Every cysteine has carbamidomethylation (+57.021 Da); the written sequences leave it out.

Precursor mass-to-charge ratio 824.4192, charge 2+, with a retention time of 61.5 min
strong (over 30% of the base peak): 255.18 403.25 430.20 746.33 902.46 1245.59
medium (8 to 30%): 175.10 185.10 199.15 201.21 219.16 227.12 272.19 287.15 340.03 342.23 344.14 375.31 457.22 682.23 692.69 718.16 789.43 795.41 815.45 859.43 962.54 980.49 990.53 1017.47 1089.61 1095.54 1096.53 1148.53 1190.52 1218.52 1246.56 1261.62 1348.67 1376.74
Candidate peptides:
#1 VFRPMDLMVEASPR, 99%
Modifications: none
Precursor mass error: -2.1 ppm
Organism: Homo sapiens
Observed mass: 1646.824 Da
Termini: one end was not made by the enzyme
Fragment matches: 175.10 = y1, 219.16 = a2, 255.18 = y2-NH3, 272.19 = y2, 342.23 = y3-NH3, 375.31 = a3, 403.25 = b3, 430.20 = y4, 746.33 = b6, 789.43 = y7, 815.45 = prec-H2O 2+, 859.43 = b7, 902.46 = y8, 990.53 = b8, 1017.47 = y9, 1089.61 = b9, 1148.53 = y10, 1218.52 = b10, 1245.59 = y11, 1246.56 = y11 13C, 1261.62 = a11, 1348.67 = a12, 1376.74 = b12

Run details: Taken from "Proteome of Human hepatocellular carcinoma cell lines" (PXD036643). The sample originates from Homo sapiens. Cells lysed in T-PER with sonication, FASP trypsin digestion, high-pH reversed-phase tip fractionation into six fractions; nanoLC C18 80-min gradient on Orbitrap Fusion Lumos, DDA with HCD and ion-trap MS2. Sample details: run type: fraction series; strain: HCCLM3; material: cultured cells; health: hepatocellular carcinoma; medium: DMEM with 10% fetal bovine serum; extract: whole-cell lysate tryptic peptides, high-pH reversed-phase fractionated; fraction: 1. For digestion, trypsin was used. Fragmentation | HCD. The fragment scans are low resolution (about ±0.5 m/z).